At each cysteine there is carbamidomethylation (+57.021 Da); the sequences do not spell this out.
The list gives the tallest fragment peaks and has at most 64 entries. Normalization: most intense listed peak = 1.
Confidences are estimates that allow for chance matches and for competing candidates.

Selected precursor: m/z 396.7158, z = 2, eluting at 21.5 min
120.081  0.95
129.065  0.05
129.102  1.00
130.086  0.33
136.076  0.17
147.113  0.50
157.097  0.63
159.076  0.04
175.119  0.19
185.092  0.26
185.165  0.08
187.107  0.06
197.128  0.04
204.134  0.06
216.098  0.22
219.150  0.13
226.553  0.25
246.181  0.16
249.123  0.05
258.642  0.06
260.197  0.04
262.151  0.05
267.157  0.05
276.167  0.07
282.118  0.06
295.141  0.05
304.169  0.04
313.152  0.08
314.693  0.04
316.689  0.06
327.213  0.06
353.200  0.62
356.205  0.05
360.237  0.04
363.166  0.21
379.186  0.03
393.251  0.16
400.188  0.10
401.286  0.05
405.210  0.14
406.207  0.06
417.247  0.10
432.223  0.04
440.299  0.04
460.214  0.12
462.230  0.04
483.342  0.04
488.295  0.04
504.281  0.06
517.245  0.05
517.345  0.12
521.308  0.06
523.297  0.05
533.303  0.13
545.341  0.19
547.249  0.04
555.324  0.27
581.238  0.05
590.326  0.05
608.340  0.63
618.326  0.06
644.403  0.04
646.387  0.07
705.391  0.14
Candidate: SPSQFVK
How sure: 99%
Other candidates: none
PTMs: none
Theoretical neutral mass: 791.4178 Da
Precursor error: -0.9 ppm
Intensity explained: 63%
Bond coverage: 6 of 6
Source protein: DUF3352 domain-containing protein (Ferpe_0476, H9UAS2)
Residues: 141-147
Precursor neutral mass: 791.417 Da
Order not shown by the fragments: none
Peaks accounted for:
ion	m/z
immonium F	120.08
y1-H2O	129.10
y1-NH3	130.09
y1	147.11
a2	157.10
b2	185.09
internal SQ	216.10
y2	246.18
internal PSQ-H2O	295.14
internal PSQ	313.15
y6^2	353.20
internal SQF	363.17
y3	393.25
y4-NH3	504.28
y4	521.31
b5	547.25
y5-H2O	590.33
y5	608.34
y6	705.39

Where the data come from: In terms of species, the sample is from Fervidobacterium pennivorans DSM 9078. Conditions of this sample: strain: DSM 9078; genome: CP003260. Protein digestion was performed with trypsin. The mass spectrometer used for acquisition was Orbitrap Exploris 480.